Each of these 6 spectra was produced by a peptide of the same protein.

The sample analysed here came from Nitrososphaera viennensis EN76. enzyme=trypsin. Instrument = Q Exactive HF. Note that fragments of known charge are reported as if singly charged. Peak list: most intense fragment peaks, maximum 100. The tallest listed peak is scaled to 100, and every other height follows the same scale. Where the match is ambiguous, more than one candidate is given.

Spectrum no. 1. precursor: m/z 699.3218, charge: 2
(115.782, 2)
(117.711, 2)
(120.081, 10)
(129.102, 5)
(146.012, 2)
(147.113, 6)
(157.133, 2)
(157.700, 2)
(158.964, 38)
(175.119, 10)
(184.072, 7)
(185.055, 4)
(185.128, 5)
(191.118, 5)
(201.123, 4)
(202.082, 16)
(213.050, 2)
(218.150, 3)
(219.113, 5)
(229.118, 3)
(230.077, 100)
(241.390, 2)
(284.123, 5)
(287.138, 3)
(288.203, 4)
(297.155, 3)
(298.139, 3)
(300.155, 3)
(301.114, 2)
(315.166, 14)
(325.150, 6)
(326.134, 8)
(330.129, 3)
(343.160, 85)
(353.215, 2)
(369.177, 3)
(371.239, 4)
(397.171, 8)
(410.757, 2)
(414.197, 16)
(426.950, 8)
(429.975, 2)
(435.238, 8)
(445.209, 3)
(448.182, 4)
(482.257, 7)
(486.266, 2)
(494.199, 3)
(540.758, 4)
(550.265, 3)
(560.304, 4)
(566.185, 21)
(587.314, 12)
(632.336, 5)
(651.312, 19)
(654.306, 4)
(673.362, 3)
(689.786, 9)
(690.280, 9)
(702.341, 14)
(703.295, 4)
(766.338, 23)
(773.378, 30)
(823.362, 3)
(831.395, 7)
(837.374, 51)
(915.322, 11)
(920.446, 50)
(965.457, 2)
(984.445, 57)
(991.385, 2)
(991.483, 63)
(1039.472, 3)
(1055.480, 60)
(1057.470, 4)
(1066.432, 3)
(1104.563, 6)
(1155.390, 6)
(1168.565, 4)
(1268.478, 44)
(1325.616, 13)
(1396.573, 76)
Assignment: NDIAFADTDM[+15.9949]LR, secure, 99%
Explained peaks: [(120.081, "imm(F)"), (157.133, "internal IA-CO"), (175.119, "y1+"), (185.128, "internal IA"), (191.118, "internal AF-CO"), (201.123, "internal DI-CO"), (202.082, "a2+"), (213.050, "b2-NH3+"), (219.113, "internal AF"), (229.118, "internal DI"), (230.077, "b2+"), (288.203, "y2+"), (300.155, "internal DIA"), (315.166, "a3+"), (325.150, "b3-H2O+"), (326.134, "b3-NH3+"), (343.160, "b3+"), (371.239, "y3-CH4SO+"), (397.171, "b4-NH3+"), (414.197, "b4+"), (435.238, "y3+"), (486.266, "y4-CH4SO+"), (550.265, "y4+"), (587.314, "y5-CH4SO+"), (651.312, "y5+"), (702.341, "y6-CH4SO+"), (766.338, "y6+"), (773.378, "y7-CH4SO+"), (837.374, "y7+"), (920.446, "y8-CH4SO+"), (984.445, "y8+"), (991.483, "y9-CH4SO+"), (1055.480, "y9+"), (1104.563, "y10-CH4SO+"), (1168.565, "y10+")]

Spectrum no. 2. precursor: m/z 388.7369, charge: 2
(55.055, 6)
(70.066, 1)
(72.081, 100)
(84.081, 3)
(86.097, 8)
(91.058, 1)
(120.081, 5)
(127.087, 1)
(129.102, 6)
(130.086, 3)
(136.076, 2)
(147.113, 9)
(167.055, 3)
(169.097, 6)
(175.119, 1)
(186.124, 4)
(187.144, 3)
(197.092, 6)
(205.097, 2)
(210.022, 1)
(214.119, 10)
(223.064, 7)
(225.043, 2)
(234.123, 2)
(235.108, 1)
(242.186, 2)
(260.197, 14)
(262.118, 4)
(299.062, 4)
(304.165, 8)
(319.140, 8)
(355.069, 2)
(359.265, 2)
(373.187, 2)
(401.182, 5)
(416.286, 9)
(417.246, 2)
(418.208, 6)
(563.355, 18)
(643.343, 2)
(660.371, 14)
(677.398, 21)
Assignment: VNFGVLK, secure, 99%
Explained peaks: [(72.081, "imm(V)"), (84.081, "imm(K-NH3)"), (86.097, "imm(L/I)"), (120.081, "imm(F)"), (129.102, "y1-H2O+"), (130.086, "y1-NH3+"), (147.113, "y1+"), (186.124, "a2+"), (197.092, "b2-NH3+"), (205.097, "internal FG"), (214.119, "b2+"), (234.123, "internal NF-CO"), (242.186, "y2-H2O+"), (260.197, "y2+"), (262.118, "internal NF"), (304.165, "internal FGV"), (319.140, "internal NFG"), (359.265, "y3+"), (401.182, "b4-NH3+"), (416.286, "y4+"), (417.246, "internal FGVL"), (418.208, "b4+"), (563.355, "y5+"), (660.371, "y6-NH3+"), (677.398, "y6+")]

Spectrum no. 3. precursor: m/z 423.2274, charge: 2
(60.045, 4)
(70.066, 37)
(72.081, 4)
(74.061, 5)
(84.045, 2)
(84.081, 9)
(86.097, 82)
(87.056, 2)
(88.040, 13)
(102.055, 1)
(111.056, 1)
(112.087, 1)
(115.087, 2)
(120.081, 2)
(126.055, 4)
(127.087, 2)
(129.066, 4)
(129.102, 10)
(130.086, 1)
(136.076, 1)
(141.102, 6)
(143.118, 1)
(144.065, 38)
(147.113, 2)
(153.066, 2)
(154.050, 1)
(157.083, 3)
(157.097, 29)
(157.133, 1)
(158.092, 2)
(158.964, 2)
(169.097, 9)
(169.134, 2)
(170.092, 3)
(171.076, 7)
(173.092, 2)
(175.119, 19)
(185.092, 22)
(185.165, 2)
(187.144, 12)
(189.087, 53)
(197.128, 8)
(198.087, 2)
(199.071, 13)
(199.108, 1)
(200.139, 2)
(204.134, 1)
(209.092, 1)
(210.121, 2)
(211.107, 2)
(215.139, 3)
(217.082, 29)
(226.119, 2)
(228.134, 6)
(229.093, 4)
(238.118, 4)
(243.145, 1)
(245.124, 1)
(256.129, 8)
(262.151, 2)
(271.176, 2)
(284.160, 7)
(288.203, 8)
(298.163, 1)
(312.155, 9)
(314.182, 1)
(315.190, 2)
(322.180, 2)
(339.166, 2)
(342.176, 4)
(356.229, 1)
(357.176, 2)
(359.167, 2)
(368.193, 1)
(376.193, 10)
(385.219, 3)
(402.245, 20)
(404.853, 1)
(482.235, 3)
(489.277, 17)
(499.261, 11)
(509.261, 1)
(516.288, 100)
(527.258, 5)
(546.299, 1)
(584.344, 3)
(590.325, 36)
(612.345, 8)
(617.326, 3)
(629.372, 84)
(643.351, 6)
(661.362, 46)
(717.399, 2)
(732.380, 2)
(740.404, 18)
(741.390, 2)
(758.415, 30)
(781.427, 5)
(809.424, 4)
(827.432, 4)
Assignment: DTLNNIR, secure, 99%
Explained peaks: [(74.061, "imm(T)"), (86.097, "imm(L/I)"), (87.056, "imm(N)"), (88.040, "a1+"), (112.087, "imm(R-NH3)"), (158.092, "y1-NH3+"), (175.119, "y1+"), (187.144, "internal TL-CO"), (189.087, "a2+"), (197.128, "internal TL-H2O"), (199.071, "b2-H2O+"), (200.139, "internal LN-CO"), (215.139, "internal TL"), (217.082, "b2+"), (228.134, "internal LN"), (229.093, "internal NN"), (271.176, "y2-NH3+"), (288.203, "y2+"), (312.155, "b3-H2O+"), (315.190, "y5++"), (342.176, "internal LNN"), (385.219, "y3-NH3+"), (402.245, "y3+"), (499.261, "y4-NH3+"), (516.288, "y4+"), (612.345, "y5-NH3+"), (629.372, "y5+")]

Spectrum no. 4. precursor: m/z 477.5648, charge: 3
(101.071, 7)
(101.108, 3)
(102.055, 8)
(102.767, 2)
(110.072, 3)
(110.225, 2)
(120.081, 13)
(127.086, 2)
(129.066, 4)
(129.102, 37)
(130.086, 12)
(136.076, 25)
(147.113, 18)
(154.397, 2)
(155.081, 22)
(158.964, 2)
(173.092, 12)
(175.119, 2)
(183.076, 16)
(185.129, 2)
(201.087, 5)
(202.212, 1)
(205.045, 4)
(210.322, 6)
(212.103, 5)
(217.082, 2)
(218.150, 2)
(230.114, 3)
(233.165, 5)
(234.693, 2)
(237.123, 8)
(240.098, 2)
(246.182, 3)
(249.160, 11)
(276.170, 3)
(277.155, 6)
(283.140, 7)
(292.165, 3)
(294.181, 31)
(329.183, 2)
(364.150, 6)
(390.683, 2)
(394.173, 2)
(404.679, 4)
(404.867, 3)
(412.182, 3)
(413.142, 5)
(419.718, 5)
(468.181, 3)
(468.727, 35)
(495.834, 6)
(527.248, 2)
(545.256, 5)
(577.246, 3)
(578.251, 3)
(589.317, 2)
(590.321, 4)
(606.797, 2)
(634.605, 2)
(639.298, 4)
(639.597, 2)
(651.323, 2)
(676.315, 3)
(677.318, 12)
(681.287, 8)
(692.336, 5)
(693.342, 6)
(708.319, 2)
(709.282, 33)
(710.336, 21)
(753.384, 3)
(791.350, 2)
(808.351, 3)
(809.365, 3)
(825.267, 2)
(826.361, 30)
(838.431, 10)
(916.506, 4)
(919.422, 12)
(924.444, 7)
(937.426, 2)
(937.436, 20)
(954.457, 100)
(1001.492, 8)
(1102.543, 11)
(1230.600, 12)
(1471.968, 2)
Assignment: EAGATYKAETDFK, secure, 99%
Explained peaks: [(101.108, "imm(K)"), (102.055, "a1+"), (120.081, "imm(F)"), (129.102, "y1-H2O+"), (130.086, "y1-NH3+"), (136.076, "imm(Y)"), (147.113, "y1+"), (173.092, "a2+"), (183.076, "b2-H2O+"), (201.087, "b2+"), (230.114, "a3+"), (240.098, "b3-H2O+"), (276.170, "y2-H2O+"), (277.155, "y2-NH3+"), (294.181, "y2+"), (329.183, "internal KAE"), (364.150, "internal TDF"), (412.182, "b5-H2O+"), (419.718, "y7++"), (606.797, "y11-H2O++"), (639.298, "y5+"), (651.323, "y12++"), (710.336, "y6+"), (838.431, "y7+"), (1001.492, "y8+"), (1102.543, "y9+"), (1230.600, "y11+")]

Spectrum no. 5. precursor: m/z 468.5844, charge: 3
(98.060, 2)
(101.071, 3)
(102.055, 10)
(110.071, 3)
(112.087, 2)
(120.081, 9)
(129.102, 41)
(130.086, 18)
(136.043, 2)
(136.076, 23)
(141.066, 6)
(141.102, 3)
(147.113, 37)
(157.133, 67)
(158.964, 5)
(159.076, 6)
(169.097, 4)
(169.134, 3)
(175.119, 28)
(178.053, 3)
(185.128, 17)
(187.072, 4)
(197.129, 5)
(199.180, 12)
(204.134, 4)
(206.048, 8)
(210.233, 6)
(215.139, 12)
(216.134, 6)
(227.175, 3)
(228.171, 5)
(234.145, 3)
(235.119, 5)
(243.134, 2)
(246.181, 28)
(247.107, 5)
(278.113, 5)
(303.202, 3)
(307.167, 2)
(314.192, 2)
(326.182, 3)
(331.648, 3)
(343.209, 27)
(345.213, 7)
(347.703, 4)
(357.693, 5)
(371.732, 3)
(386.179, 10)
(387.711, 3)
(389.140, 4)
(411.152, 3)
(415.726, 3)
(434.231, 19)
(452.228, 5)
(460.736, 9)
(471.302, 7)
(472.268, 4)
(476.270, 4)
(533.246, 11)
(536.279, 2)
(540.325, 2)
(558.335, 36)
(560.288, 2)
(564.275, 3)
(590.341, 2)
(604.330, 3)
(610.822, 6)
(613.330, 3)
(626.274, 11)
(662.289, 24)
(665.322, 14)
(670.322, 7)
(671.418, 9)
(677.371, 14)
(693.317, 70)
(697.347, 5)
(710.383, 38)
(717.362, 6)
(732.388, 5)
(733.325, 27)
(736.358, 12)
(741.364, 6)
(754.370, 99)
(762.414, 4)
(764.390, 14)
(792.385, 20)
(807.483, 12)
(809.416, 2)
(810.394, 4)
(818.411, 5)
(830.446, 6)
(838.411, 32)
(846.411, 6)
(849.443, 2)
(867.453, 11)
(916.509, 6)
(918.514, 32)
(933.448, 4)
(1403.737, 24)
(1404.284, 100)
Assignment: RNDFEALSKPAR, secure, 99%
Explained peaks: [(102.055, "imm(E)"), (112.087, "imm(R-NH3)"), (120.081, "imm(F)"), (175.119, "y1+"), (326.182, "y3-NH3+"), (331.648, "b5++"), (343.209, "y3+"), (371.732, "y7++"), (386.179, "b3+"), (471.302, "y4+"), (533.246, "b4+"), (540.325, "y5-H2O+"), (558.335, "y5+"), (662.289, "b5+"), (671.418, "y6+"), (733.325, "b6+"), (818.411, "a7+"), (846.411, "b7+"), (933.448, "b8+"), (1403.737, "precursor+")]

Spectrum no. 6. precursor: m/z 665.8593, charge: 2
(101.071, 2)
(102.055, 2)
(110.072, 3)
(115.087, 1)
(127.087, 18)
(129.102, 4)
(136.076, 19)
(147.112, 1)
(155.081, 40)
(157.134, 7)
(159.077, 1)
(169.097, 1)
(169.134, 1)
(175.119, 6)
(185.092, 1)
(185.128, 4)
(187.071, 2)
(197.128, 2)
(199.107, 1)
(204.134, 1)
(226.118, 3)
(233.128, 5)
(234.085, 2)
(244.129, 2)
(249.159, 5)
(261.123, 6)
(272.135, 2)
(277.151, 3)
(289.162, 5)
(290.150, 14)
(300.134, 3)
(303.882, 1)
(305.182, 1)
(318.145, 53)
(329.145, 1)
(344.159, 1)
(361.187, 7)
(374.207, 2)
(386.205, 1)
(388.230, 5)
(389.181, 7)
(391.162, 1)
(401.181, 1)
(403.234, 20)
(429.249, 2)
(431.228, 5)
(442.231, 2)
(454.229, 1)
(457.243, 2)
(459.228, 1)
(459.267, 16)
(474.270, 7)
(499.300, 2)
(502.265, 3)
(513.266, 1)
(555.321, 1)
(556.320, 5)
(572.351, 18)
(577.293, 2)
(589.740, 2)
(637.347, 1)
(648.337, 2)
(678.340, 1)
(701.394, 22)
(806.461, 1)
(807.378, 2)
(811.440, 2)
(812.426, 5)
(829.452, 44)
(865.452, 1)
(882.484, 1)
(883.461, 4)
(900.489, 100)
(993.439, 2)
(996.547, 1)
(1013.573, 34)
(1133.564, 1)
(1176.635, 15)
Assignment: GPYIAQEIAVNR, secure, 99%
Explained peaks: [(101.071, "imm(Q)"), (102.055, "imm(E)"), (127.087, "a2+"), (136.076, "imm(Y)"), (155.081, "b2+"), (157.134, "internal IA-CO"), (175.119, "y1+"), (185.128, "internal IA"), (233.128, "internal PY-CO"), (261.123, "internal PY"), (272.135, "y2-NH3+"), (289.162, "y2+"), (290.150, "a3+"), (300.134, "b3-H2O+"), (318.145, "b3+"), (329.145, "internal AQE"), (374.207, "internal PYI"), (388.230, "y3+"), (403.234, "a4+"), (431.228, "b4+"), (442.231, "y8-NH3++"), (459.267, "y4+"), (474.270, "a5+"), (502.265, "b5+"), (555.321, "y5-NH3+"), (572.351, "y5+"), (637.347, "y11++"), (701.394, "y6+"), (811.440, "y7-H2O+"), (812.426, "y7-NH3+"), (829.452, "y7+"), (882.484, "y8-H2O+"), (883.461, "y8-NH3+"), (900.489, "y8+"), (996.547, "y9-NH3+"), (1013.573, "y9+"), (1176.635, "y10+")]

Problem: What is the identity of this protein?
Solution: Uncharacterized protein (NVIE_005910, A0A060HGU1).

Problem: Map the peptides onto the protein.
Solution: RNDFEALSKPAR (99-110), GPYIAQEIAVNR (332-343), DTLNNIR (377-383), NDIAFADTDMLR (402-413), EAGATYKAETDFK (913-925), VNFGVLK (954-960).

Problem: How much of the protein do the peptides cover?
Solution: 63 of 976 amino acid residues (6%).